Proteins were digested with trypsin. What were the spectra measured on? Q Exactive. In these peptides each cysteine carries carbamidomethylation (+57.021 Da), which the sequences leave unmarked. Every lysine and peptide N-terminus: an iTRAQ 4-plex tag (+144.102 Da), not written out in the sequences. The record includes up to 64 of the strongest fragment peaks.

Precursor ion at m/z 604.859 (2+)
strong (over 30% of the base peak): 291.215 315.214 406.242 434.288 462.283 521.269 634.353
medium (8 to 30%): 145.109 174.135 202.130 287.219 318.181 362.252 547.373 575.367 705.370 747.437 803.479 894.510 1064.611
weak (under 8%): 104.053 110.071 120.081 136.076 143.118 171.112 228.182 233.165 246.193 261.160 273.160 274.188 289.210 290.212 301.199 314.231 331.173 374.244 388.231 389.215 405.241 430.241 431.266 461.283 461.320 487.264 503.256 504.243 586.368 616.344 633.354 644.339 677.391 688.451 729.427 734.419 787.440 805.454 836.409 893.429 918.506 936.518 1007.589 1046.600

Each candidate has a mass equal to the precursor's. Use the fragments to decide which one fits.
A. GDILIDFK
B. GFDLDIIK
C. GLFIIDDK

Pick C, GLFIIDDK.

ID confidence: 0.99
Peaks accounted for: 120.081 is immonium F, 145.109 is tag ion, 174.135 is a1, 202.130 is b1, 233.165 is internal LF-CO, 261.160 is internal LF, 274.188 is y1-NH3, 287.219 is a2, 291.215 is y1, 315.214 is b2, 374.244 is internal LFI, 388.231 is y2-H2O, 389.215 is y2-NH3, 406.242 is y2, 434.288 is a3, 462.283 is b3, 503.256 is y3-H2O, 504.243 is y3-NH3, 521.269 is y3, 547.373 is a4, 575.367 is b4, 616.344 is y4-H2O, 634.353 is y4, 688.451 is b5, 729.427 is y5-H2O, 747.437 is y5, 803.479 is b6, 894.510 is y6, 918.506 is b7, 1007.589 is y7